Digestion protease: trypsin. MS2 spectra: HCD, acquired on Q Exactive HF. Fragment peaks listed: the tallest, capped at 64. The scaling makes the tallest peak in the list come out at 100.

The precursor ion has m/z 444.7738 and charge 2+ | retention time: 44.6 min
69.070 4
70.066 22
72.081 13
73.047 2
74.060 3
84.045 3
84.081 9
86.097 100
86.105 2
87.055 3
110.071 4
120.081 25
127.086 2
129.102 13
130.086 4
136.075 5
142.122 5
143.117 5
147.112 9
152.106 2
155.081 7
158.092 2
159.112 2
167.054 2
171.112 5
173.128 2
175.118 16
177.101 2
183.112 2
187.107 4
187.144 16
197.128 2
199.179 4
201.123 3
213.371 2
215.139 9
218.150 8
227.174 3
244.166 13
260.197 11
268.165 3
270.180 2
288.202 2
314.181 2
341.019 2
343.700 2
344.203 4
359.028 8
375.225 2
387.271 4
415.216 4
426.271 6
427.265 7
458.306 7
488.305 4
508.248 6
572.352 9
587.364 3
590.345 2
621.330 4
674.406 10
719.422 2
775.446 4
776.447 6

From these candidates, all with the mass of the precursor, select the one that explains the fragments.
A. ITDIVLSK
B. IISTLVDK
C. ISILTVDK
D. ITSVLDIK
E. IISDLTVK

Candidate D. b and y ions matched in the spectrum: 4 for A, 3 for B, 3 for C, 7 for D and 3 for E.

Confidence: secure
Peak annotations: y1 (147.112) | y2 (260.197) | y3 (375.225) | y4 (488.305) | y6 (674.406) | y7 (775.446) | b2 (215.139) | y1-H2O (129.102) | y1-NH3 (130.086) | b2-H2O (197.128) | a2 (187.144) | int(SV-CO) (159.112) | int(SV) (187.107) | int(SVLD) (415.216) | V immonium (72.081) | T immonium (74.060) | K-NH3 immonium (84.081) | L/I immonium (86.097)